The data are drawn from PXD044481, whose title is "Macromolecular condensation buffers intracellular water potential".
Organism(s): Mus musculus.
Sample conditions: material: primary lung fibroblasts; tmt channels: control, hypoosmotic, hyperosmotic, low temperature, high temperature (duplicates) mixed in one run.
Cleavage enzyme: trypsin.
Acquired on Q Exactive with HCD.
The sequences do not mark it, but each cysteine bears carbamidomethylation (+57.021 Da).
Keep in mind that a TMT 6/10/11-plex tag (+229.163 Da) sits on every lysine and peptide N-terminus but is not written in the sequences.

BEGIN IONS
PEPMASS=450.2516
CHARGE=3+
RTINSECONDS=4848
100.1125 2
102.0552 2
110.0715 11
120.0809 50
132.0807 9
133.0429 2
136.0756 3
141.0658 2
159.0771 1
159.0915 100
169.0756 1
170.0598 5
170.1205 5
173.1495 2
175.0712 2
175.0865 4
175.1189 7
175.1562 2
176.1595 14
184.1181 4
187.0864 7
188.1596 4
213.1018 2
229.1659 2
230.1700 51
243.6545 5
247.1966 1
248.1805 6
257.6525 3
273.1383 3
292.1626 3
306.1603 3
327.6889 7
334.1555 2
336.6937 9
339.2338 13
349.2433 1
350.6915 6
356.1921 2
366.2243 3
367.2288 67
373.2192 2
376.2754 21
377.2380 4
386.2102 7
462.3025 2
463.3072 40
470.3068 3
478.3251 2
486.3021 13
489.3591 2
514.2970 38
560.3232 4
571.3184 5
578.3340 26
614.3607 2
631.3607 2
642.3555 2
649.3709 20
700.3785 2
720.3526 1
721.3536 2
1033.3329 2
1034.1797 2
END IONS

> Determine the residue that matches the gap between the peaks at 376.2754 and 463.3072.
Delta = 87.0318; match: serine (S) (residue mass 87.0320).

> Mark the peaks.
| m/z | ion |
|---|---|
| 110.0715 | imm H |
| 120.0809 | imm F |
| 159.0915 | imm W |
| 184.1181 | b1++ |
| 230.1700 | intact tag |
| 257.6525 | b2++ |
| 306.1603 | internal-FW-CO |
| 334.1555 | internal-FW |
| 339.2338 | a1+ |
| 350.6915 | b3++ |
| 367.2288 | b1+ |
| 376.2754 | y1+ |
| 386.2102 | b4++ |
| 463.3072 | y2+ |
| 486.3021 | a2+ |
| 514.2970 | b2+ |
| 560.3232 | y3-H2O+ |
| 578.3340 | y3+ |
| 631.3607 | y4-H2O+ |
| 649.3709 | y4+ |
| 700.3785 | b3+ |

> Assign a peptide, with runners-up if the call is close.
HFWADSK
Confidence in the match: 99%
Not ruled out: none found

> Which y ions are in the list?
y1, y2, y3 and y4.

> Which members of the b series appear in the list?
b1, b2, b3 and b4.

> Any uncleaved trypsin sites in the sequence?
The peptide contains none.